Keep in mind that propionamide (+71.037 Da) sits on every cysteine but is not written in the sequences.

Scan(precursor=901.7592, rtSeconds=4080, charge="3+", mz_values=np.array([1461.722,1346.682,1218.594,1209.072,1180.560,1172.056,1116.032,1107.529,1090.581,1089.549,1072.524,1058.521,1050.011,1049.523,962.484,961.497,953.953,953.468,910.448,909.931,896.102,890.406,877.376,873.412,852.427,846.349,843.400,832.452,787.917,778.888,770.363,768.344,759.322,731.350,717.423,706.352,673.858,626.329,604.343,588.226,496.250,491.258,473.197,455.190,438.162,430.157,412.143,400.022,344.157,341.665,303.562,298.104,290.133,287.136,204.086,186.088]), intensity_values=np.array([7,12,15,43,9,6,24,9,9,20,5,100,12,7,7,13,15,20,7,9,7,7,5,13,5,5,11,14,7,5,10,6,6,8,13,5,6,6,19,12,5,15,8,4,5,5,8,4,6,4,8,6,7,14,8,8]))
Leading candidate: TGQGEDPLSDELDKEQEDIINTTR
Estimated confidence: 99%
Formula: C110H179N31O48; Share of listed intensity explained: 73%; Protein match: E3 UFM1-protein ligase 1 (UFL1, A1A4I9); Residues: 744-767; Protein's organism: Bos taurus; Precursor neutral mass: 2702.256 Da; Stretches of unproven order: T1-Q3, P7-L8, N21-R24
Fragment matches:
  491.258 y4
  604.343 y5
  717.423 y6
  832.452 y7
  961.497 y8
  1089.549 y9
  1218.594 y10
  1346.682 y11
  673.858 y11^2
  1461.722 y12
  731.350 y12^2
  787.917 y13^2
  852.427 y14^2
  909.931 y15^2
  953.468 y16^2
  1058.521 y18^2
  1116.032 y19^2
  1180.560 y20^2
  1209.072 y21^2
  287.136 b3
  344.157 b4
  473.197 b5
  588.226 b6
  1072.524 y9-NH3
  778.888 y13-H2O^2
  1049.523 y18-H2O^2
  1050.011 y18-NH3^2
  1107.529 y19-NH3^2
  1172.056 y20-NH3^2
  455.190 b5-H2O
  186.088 int. GQ
  430.157 int. QGED

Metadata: This sample is of Bos taurus origin. Sample details: strain: German Holstein; material: kidney cortex and medulla; medium: total mixed ration, 15% crude protein. Proteins were proteolysed with trypsin. MS instrument: Q Exactive HF.